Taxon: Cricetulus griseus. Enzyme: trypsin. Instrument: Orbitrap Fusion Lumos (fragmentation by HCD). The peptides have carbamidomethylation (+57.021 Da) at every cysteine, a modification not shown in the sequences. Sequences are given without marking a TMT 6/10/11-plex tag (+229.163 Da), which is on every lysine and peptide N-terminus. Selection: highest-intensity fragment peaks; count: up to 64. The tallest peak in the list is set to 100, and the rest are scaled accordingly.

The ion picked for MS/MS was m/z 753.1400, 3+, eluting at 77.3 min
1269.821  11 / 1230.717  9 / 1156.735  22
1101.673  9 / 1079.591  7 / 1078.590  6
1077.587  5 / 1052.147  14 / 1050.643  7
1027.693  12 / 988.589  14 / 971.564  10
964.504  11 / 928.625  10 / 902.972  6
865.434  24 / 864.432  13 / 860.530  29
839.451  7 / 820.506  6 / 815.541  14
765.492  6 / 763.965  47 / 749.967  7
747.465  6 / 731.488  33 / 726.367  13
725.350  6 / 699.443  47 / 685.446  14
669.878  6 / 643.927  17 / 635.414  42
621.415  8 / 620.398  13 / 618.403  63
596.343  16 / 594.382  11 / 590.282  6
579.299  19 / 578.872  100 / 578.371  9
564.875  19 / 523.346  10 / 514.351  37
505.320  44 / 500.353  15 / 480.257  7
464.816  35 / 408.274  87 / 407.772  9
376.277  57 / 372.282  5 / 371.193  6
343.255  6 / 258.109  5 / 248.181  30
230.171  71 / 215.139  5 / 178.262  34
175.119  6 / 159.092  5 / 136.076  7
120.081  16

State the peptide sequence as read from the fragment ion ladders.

Neutral mass 2256.398 Da (precursor m/z 753.1400, 3+).

y ions read from the C-terminal end; the starting point is water plus a proton (19.018):
y1 376.277: +357.259 = K(+229.16)
y2 505.320: +129.043 = E
y3 618.403: +113.083 = L/I
y4 731.488: +113.085 = L/I
y5 860.530: +129.042 = E
y6 988.589: +128.059 = Q
y7 1101.673: +113.084 = L/I
y8 1230.717: +129.044 = E
From the final y ion to the full peptide (MH+): 1026.69 = a gap that this step does not resolve

b series, read from the N-terminus, starting from a proton (1.007):
b1 343.255: +342.248 = L/I with the terminal +229.16
b3 815.541: +472.286 = a gap, perhaps D + K(+229.16)
b4 928.625: +113.084 = L/I
b5 1027.693: +99.068 = V
b6 1156.735: +129.042 = E
b7 1269.821: +113.086 = L/I

That gives L[472.286]LVELQELLEK; these steps do not settle the rest. Each L may be isoleucine.

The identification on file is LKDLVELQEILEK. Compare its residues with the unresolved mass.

K[TMT6plex]D weighs 472.285, for the gap of 472.286.
Peptide mass: 2256.391 Da (calculated).

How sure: high
Explained peaks: 230.171 -> tag ion | 258.109 -> int QE | 343.255 -> b(1) | 371.193 -> int ELQ | 376.277 -> y(1) | 408.274 -> b(3)^2 | 464.816 -> b(4)^2 | 505.320 -> y(2) | 514.351 -> b(5)^2 | 578.872 -> b(6)^2 | 618.403 -> y(3) | 635.414 -> b(7)^2 | 685.446 -> int KDLV | 699.443 -> b(8)^2 | 731.488 -> y(4) | 747.465 -> precursor-NH3^3 | 763.965 -> b(9)^2 | 815.541 -> b(3) | 820.506 -> b(10)^2 | 860.530 -> y(5) | 928.625 -> b(4) | 971.564 -> y(6)-NH3 | 988.589 -> y(6) | 1027.693 -> b(5) | 1101.673 -> y(7) | 1156.735 -> b(6) | 1230.717 -> y(8) | 1269.821 -> b(7)